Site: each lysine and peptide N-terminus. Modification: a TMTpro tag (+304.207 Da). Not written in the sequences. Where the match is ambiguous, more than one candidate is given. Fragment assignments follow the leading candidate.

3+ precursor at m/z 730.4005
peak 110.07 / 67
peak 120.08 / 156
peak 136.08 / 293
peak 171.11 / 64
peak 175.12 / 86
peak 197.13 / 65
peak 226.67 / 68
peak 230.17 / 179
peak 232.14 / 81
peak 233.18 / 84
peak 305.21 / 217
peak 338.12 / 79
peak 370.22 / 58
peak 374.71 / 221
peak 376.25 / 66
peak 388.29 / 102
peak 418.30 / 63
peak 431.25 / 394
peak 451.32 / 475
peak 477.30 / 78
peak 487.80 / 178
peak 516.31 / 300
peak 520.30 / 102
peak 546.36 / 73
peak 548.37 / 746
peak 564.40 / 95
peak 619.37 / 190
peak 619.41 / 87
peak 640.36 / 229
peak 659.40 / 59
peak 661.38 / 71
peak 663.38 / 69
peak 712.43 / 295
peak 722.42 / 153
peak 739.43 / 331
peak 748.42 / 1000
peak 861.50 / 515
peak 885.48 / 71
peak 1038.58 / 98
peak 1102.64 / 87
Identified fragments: b5 at 748.42, y2 at 548.37, b6 at 861.50, y1 at 451.32, imm Y at 136.08, intact tag at 305.21, b4 at 619.37, y4 at 722.42, b3 at 520.30, b9 at 1102.64, y3 at 619.41, int AYC at 338.12, y5 at 885.48, b1 at 376.25, int LG at 171.11
Proposed peptide: AGSVELLGAMAYCAPK
Conf.: very high
Mods: only the fixed ones | Formula: C85[13C]14H163N19[15N]4O27S2 | Intensity explained: 54% | Bonds covered: 11 of 15 | Protein's organism: Homo sapiens | Order taken from the database: G2-S3, L7-A9, M10-A11

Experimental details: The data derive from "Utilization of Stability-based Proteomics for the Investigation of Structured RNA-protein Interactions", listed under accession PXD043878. Taxon: Homo sapiens. Proteins were proteolysed with trypsin. The measurements used Orbitrap Exploris 480 as the mass spectrometer and HCD for fragmentation.